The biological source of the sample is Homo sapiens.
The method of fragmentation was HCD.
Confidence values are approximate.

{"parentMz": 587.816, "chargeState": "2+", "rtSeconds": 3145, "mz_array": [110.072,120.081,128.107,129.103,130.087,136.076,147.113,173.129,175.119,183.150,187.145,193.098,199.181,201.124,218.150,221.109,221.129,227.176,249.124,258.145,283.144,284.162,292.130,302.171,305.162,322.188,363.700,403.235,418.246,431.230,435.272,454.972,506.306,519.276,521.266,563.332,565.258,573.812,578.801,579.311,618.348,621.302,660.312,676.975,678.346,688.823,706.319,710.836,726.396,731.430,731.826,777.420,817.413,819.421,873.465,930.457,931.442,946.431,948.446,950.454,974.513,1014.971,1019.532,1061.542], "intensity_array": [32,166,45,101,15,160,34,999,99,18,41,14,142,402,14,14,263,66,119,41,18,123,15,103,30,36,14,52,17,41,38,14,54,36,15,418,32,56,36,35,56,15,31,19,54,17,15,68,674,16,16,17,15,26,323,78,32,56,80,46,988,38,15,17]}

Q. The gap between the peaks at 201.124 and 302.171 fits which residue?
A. The separation is 101.047, consistent with threonine (T) at residue mass 101.048.

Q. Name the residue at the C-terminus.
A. That is arginine (R).

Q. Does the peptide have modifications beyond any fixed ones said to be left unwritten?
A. No modifications to list.

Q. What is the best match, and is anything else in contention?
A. TVTFYGALFR
Estimated probability: 99%

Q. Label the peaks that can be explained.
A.
  120.08 immonium F
  136.08 immonium Y
  173.13 a2
  175.12 y1
  201.12 b2
  221.13 internal-TF-CO
  249.12 internal-TF
  284.16 b3-H2O
  292.13 internal-YGA
  302.17 b3
  305.16 y2-NH3
  322.19 y2
  363.70 y6²⁺
  418.25 y3-NH3
  431.23 b4-H2O
  435.27 y3
  506.31 y4
  563.33 y5
  579.31 precursor-NH3²⁺
  726.40 y6
  873.47 y7
  974.51 y8

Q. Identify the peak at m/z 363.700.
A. The peak at m/z 363.700 is the ion y6²⁺, which here means the last 6 residues (YGALFR), charge 2+.

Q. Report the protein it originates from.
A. Dual specificity mitogen-activated protein kinase kinase 6 (MAP2K6, P52564), residues 112 to 121; the same sequence is also encoded elsewhere (other genes: 1).